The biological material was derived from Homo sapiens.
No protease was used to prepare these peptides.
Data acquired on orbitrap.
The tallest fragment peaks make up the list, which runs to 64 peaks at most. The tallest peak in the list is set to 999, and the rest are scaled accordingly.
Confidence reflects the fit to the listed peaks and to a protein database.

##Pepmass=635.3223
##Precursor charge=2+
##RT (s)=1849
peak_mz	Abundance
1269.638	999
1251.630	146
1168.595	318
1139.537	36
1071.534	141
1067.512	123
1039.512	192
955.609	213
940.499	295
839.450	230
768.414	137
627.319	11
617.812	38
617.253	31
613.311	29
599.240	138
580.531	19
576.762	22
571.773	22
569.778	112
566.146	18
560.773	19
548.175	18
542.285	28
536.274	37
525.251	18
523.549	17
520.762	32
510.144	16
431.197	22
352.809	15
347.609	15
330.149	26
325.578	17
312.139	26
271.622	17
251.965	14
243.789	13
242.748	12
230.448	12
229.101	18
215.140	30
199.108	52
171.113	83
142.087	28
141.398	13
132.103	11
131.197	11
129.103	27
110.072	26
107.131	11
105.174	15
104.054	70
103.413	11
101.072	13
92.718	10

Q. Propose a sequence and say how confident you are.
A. TPMTAGSRQHAL (high)

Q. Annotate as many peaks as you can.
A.
mz,ion
101.072,Q immonium
104.054,M immonium
110.072,H immonium
132.103,y1
171.113,a2
199.108,b2
229.101,internal PM
312.139,b3-H2O
330.149,b3
431.197,b4
525.251,b10-H2O++
536.274,y10++
560.773,b11-H2O++
569.778,b11++
768.414,y7
839.450,y8
940.499,y9
1039.512,a10
1067.512,b10
1071.534,y10
1168.595,y11
1269.638,p

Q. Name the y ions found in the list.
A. y1, y7, y8, y9, y10 and y11.

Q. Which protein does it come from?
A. Collagen alpha-1(XII) chain (COL12A1, Q99715), residues 369 to 380.